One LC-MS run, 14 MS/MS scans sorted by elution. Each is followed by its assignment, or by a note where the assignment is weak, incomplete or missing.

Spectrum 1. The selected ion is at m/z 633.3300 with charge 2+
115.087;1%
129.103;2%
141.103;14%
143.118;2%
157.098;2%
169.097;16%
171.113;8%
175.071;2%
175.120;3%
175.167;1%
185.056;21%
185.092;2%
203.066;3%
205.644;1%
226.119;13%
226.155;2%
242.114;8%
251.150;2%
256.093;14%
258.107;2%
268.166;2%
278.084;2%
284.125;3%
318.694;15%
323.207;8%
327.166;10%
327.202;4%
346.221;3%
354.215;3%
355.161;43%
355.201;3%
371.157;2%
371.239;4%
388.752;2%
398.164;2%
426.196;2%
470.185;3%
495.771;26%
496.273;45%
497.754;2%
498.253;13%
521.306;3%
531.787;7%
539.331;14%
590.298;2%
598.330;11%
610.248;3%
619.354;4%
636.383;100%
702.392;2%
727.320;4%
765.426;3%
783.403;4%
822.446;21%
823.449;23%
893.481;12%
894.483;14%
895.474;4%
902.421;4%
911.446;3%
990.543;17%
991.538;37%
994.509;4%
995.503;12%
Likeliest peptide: M[Oxidation]KPQEPIHNR (40%); else none of these (60%)
Peak annotations: 175.12 = y1
Likely interfering peptide: DSAPAGEPPAPVR (2+, m/z 632.32): 203.07 = b2 | 371.16 = b4 | 371.24 = y3 | 539.33 = y5 | 636.38 = y6 | 765.43 = y7 | 822.45 = y8 | 893.48 = y9 | 990.54 = y10

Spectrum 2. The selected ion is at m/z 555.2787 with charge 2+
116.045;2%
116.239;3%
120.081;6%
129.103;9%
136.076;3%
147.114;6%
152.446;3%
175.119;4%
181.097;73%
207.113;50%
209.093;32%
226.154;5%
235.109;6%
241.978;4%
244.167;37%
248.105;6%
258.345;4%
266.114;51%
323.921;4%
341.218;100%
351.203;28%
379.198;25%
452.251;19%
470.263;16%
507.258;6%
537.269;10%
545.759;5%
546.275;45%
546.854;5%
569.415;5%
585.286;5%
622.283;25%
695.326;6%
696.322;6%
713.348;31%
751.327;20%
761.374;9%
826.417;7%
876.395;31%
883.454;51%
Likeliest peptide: [Acetyl]-SPGIQDEPPK (99%)
Peak annotations: 147.11 = y1 | 244.17 = y2 | 341.22 = y3 | 470.26 = y4 | 585.29 = y5 | 713.35 = y6 | 826.42 = y7 | 883.45 = y8 | 129.10 = y1-H2O | 226.15 = y2-H2O | 452.25 = y4-H2O | 695.33 = y6-H2O | 696.32 = y6-NH3 | 209.09 = b2-H2O | 266.11 = b3-H2O | 379.20 = b4-H2O | 507.26 = b5-H2O | 622.28 = b6-H2O | 751.33 = b7-H2O | 546.28 = precursor-H2O++

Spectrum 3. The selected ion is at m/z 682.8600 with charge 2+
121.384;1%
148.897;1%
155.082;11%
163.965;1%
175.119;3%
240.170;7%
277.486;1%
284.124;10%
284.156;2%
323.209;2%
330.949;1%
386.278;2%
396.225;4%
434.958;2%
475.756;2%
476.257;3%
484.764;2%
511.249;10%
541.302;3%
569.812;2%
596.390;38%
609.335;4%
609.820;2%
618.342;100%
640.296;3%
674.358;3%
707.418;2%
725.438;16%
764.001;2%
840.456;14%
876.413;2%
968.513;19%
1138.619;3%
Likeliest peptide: [Acetyl]-SPGIQDEPPKVR (99%)
Peak annotations: 175.12 = y1 | 596.39 = y5 | 725.44 = y6 | 840.46 = y7 | 968.51 = y8 | 484.76 = y8++ | 541.30 = y9++ | 1138.62 = y10 | 569.81 = y10++ | 618.34 = y11++ | 284.12 = b3 | 640.30 = b6 | 707.42 = y6-H2O | 475.76 = y8-H2O++ | 476.26 = y8-NH3++ | 609.34 = y11-H2O++ | 609.82 = y11-NH3++ | 674.36 = precursor-NH3++ | 155.08 = int. PG | 323.21 = int. PPK | 396.23 = int. PGIQ | 511.25 = int. PGIQD

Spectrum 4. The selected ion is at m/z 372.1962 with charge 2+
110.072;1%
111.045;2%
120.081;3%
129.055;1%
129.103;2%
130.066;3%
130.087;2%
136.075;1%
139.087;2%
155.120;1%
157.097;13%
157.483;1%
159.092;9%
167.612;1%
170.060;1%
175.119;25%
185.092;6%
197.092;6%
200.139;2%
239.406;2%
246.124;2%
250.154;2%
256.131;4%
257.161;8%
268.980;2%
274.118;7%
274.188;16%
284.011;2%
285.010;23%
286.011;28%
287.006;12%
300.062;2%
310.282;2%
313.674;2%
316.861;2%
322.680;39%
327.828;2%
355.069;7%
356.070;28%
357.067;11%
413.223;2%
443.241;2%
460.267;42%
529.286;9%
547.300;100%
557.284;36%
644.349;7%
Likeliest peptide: [Acetyl]-GPSWVR (99%)
Peak annotations: 175.12 = y1 | 274.19 = y2 | 460.27 = y3 | 547.30 = y4 | 644.35 = y5 | 322.68 = y5++ | 197.09 = b2 | 257.16 = y2-NH3 | 443.24 = y3-NH3 | 529.29 = y4-H2O | 313.67 = y5-H2O++ | 256.13 = a3 | 157.10 = int. PS-CO | 185.09 = int. PS | 246.12 = int. SW-CO | 274.12 = int. SW | 159.09 = W immonium

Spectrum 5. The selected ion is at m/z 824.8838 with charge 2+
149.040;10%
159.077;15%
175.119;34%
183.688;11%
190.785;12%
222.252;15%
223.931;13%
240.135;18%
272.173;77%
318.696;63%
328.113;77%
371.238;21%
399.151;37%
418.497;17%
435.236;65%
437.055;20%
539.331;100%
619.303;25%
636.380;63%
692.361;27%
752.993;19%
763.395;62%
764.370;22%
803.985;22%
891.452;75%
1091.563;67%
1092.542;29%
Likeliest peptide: [Acetyl]-EADAESLQAAWYPR (99%)
Peak annotations: 175.12 = y1 | 272.17 = y2 | 435.24 = y3 | 692.36 = y5 | 763.40 = y6 | 891.45 = y7 | 1091.56 = y9

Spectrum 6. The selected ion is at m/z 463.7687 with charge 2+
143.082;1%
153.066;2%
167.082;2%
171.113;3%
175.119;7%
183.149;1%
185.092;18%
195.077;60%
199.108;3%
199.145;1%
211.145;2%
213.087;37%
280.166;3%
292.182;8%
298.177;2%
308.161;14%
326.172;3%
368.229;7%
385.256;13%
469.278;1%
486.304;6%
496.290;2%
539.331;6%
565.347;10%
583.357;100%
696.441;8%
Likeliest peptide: [Acetyl]-TSLPTPLR (99%)
Peak annotations: 175.12 = y1 | 385.26 = y3 | 486.30 = y4 | 583.36 = y5 | 292.18 = y5++ | 696.44 = y6 | 368.23 = y3-NH3 | 469.28 = y4-NH3 | 565.35 = y5-H2O | 213.09 = b2-H2O | 326.17 = b3-H2O | 171.11 = int. PT-CO | 183.15 = int. LP-CO | 199.11 = int. PT | 211.15 = int. LP | 280.17 = int. SLP-H2O | 298.18 = int. SLP

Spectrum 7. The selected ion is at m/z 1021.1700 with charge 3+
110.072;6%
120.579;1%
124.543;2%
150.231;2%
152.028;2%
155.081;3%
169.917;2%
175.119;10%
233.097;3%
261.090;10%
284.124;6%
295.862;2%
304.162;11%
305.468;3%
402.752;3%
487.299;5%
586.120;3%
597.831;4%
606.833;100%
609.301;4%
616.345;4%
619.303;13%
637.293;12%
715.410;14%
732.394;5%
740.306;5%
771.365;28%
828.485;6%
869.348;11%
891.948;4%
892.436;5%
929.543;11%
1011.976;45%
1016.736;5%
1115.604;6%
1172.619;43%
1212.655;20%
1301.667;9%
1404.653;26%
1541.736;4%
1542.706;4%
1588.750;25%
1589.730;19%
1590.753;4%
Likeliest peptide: REC[Carbamidomethyl]RGSWYLPAGRMEPGETIVEALQR (90%)
Peak annotations: 175.12 = y1 | 487.30 = y4 | 616.35 = y5 | 715.41 = y6 | 929.54 = y8 | 1115.60 = y10 | 1212.66 = y11 | 606.83 = y11++ | 597.83 = y11-H2O++ | 284.12 = int. EPG

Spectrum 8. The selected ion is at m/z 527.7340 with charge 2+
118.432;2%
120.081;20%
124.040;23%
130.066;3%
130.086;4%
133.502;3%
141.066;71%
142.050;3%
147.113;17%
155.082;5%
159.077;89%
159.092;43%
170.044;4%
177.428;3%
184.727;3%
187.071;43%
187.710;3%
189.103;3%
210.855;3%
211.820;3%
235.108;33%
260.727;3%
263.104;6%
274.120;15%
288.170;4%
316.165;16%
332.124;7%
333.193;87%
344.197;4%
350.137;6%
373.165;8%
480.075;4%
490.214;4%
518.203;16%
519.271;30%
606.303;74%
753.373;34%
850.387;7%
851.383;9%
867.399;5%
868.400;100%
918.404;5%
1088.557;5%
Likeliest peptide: GEN[Deamidated]FSWWK (99%)
Peak annotations: 147.11 = y1 | 333.19 = y2 | 519.27 = y3 | 606.30 = y4 | 753.37 = y5 | 868.40 = y6 | 187.07 = b2 | 130.09 = y1-NH3 | 316.17 = y2-NH3 | 850.39 = y6-H2O | 159.08 = a2 | 235.11 = int. FS | 263.10 = int. N[Deamidated]F | 274.12 = int. SW | 332.12 = int. N[Deamidated]FS-H2O | 350.14 = int. N[Deamidated]FS | 373.17 = int. WW | 120.08 = F immonium | 159.09 = W immonium

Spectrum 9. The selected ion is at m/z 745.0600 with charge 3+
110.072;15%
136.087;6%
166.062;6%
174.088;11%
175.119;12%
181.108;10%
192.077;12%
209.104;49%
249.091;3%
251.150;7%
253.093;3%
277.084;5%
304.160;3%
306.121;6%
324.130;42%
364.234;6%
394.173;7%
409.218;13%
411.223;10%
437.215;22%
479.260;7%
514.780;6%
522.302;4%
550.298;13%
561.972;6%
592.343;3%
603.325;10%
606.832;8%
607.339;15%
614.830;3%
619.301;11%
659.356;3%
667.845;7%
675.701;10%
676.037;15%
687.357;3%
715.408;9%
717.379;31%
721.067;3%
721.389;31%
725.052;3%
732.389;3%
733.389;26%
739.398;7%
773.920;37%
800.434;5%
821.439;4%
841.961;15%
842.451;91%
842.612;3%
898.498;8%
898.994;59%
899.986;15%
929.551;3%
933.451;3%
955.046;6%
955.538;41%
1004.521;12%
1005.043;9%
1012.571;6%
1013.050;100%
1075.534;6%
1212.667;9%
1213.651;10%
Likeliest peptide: AHDILHLVELAAQ[Deamidated]YRQQAR (75%); else AHDILHLVELAAQYRQ[Deamidated]QAR (10%); else AHDILHLVELAAQYRQQ[Deamidated]AR (5%)
Peak annotations for the leading candidate: 175.12 = y1 | 821.44 = y6 | 411.22 = y6++ | 603.33 = y10++ | 667.85 = y11++ | 717.38 = y12++ | 773.92 = y13++ | 842.45 = y14++ | 898.99 = y15++ | 955.54 = y16++ | 1013.05 = y17++ | 675.70 = y17+++ | 721.39 = y18+++ | 209.10 = b2 | 324.13 = b3 | 437.22 = b4 | 550.30 = b5 | 687.36 = b6 | 514.78 = b9++ | 1212.67 = b11 | 933.45 = y7-NH3 | 1075.53 = y9-NH3 | 306.12 = b3-H2O | 181.11 = a2 | 409.22 = a4 | 522.30 = a5 | 739.40 = precursor-NH3+++ | 251.15 = int. LH | 253.09 = int. HD | 364.23 = int. ILH | 479.26 = int. HDIL | 110.07 = H immonium | 676.04 = y17+++ M+1

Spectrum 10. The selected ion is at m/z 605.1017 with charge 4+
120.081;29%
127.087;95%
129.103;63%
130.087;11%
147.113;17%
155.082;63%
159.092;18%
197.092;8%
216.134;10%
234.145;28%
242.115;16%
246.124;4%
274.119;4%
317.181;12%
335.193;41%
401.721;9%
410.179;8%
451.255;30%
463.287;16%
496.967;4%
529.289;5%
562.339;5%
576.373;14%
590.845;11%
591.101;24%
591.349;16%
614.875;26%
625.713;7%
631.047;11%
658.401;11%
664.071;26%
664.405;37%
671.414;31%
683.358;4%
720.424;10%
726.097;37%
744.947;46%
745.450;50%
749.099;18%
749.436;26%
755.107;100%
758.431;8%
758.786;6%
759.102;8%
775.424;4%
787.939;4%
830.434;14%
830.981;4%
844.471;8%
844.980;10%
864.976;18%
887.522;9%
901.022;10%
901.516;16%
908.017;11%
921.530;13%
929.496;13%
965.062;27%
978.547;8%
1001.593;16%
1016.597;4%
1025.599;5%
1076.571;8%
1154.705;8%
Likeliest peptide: GPSWVRFVFLARPTGGILKTSK (99%)
Peak annotations: 147.11 = y1 | 234.15 = y2 | 335.19 = y3 | 463.29 = y4 | 576.37 = y5 | 1001.59 = y10 | 614.88 = y12++ | 671.41 = y13++ | 744.95 = y14++ | 496.97 = y14+++ | 631.05 = y17+++ | 664.07 = y18+++ | 726.10 = y19+++ | 755.11 = y20+++ | 590.85 = y21++++ | 155.08 = b2 | 242.12 = b3 | 683.36 = b6 | 830.43 = b7 | 929.50 = b8 | 1076.57 = b9 | 864.98 = b16++ | 129.10 = y1-H2O | 130.09 = y1-NH3 | 216.13 = y2-H2O | 317.18 = y3-H2O | 159.09 = y3-H2O++ | 887.52 = y9-NH3 | 410.18 = b4-H2O | 127.09 = a2 | 246.12 = int. SW-CO | 274.12 = int. SW | 529.29 = int. SWVR | 120.08 = F immonium | 591.10 = y21++++ M+1 | 591.35 = y21++++ M+2 | 664.41 = y18+++ M+1 | 745.45 = y14++ M+1

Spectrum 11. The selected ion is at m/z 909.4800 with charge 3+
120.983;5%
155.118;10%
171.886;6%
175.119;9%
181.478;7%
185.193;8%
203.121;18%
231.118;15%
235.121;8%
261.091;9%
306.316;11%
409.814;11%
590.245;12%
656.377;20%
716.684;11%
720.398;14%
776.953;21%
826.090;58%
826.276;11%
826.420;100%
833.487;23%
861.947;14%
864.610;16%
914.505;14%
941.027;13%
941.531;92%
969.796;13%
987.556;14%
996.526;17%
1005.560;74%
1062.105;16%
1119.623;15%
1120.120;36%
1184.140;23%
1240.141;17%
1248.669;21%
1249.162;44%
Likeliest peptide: VMEEDLQSQ[Deamidated]LLQRLQGSSVVPVNR (85%); else VMEEDLQ[Deamidated]SQLLQRLQGSSVVPVNR (10%)
Peak annotations for the leading candidate: 175.12 = y1 | 914.51 = y9 | 656.38 = y12++ | 720.40 = y13++ | 776.95 = y14++ | 833.49 = y15++ | 941.53 = y17++ | 1005.56 = y18++ | 1062.11 = y19++ | 1119.62 = y20++ | 1184.14 = y21++ | 1248.67 = y22++ | 231.12 = b2 | 1240.14 = y22-NH3++ | 203.12 = a2 | 261.09 = int. ME | 1120.12 = y20++ M+1 | 1249.16 = y22++ M+1

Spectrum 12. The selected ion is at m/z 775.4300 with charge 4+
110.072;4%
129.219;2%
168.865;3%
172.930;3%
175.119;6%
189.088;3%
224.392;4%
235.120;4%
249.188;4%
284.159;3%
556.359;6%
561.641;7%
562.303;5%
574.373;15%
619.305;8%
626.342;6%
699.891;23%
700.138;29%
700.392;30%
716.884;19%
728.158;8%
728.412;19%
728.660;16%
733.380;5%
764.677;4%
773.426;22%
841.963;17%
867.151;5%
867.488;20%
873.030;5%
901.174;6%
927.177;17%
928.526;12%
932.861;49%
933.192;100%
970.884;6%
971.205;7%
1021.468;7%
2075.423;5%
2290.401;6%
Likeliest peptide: TSLPTPLRAHDILHLVELAAQYRQQAR isolated at M+1 (60%); else none of these (40%)
Peak annotations: 175.12 = y1 | 716.88 = y12++ | 773.43 = y13++ | 841.96 = y14++ | 561.64 = y14+++ | 932.86 = y24+++ | 728.16 = y25++++ | 189.09 = b2 | 284.16 = b3-H2O | 699.89 = b13-NH3++ | 110.07 = H immonium | 700.39 = b13-NH3++ M+1 | 728.41 = y25++++ M+1 | 728.66 = y25++++ M+2 | 933.19 = y24+++ M+1

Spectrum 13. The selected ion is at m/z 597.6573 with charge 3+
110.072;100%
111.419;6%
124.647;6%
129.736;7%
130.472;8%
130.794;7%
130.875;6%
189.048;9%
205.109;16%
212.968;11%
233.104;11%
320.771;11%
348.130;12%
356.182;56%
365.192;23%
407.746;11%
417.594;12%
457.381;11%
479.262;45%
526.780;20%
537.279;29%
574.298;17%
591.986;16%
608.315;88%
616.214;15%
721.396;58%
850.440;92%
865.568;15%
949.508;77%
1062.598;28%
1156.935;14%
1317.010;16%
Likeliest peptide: [Acetyl]-AHDILHLVELAAQYR (90%)
Peak annotations: 537.28 = y4 | 608.32 = y5 | 721.40 = y6 | 850.44 = y7 | 949.51 = y8 | 1062.60 = y9 | 365.19 = b6++ | 233.10 = b2-H2O | 348.13 = b3-H2O | 574.30 = b5-H2O | 356.18 = b6-H2O++ | 526.78 = b9-H2O++ | 591.99 = precursor-NH3+++ | 479.26 = int. HDIL | 110.07 = H immonium

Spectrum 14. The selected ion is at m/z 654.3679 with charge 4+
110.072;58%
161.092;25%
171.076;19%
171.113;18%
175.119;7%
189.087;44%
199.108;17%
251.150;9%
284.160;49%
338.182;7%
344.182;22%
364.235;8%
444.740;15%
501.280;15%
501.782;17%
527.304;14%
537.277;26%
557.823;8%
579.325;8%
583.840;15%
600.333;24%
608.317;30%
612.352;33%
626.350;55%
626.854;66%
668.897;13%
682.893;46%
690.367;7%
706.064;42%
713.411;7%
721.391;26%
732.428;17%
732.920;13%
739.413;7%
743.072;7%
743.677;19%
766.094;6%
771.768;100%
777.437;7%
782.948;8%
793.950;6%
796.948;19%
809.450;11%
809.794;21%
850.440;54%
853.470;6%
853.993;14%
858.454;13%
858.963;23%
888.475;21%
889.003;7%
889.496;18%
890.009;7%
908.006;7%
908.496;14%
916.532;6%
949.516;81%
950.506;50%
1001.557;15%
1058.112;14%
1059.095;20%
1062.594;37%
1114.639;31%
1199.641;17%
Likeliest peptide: TSLPTPLRAHDILHLVELAAQYR (99%)
Peak annotations: 175.12 = y1 | 338.18 = y2 | 537.28 = y4 | 608.32 = y5 | 721.39 = y6 | 850.44 = y7 | 949.52 = y8 | 1062.59 = y9 | 1199.64 = y10 | 600.33 = y10++ | 713.41 = y12++ | 1058.11 = y18++ | 739.41 = y19+++ | 771.77 = y20+++ | 809.45 = y21+++ | 189.09 = b2 | 171.08 = b2-H2O | 284.16 = b3-H2O | 579.33 = b6-H2O | 161.09 = a2 | 171.11 = int. PT-CO | 199.11 = int. PT | 251.15 = int. LH | 364.24 = int. ILH | 690.37 = int. PLRAHD | 110.07 = H immonium

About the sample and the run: This sample is of Homo sapiens origin. Peptides were generated by digestion with trypsin. MS/MS fragmentation: HCD.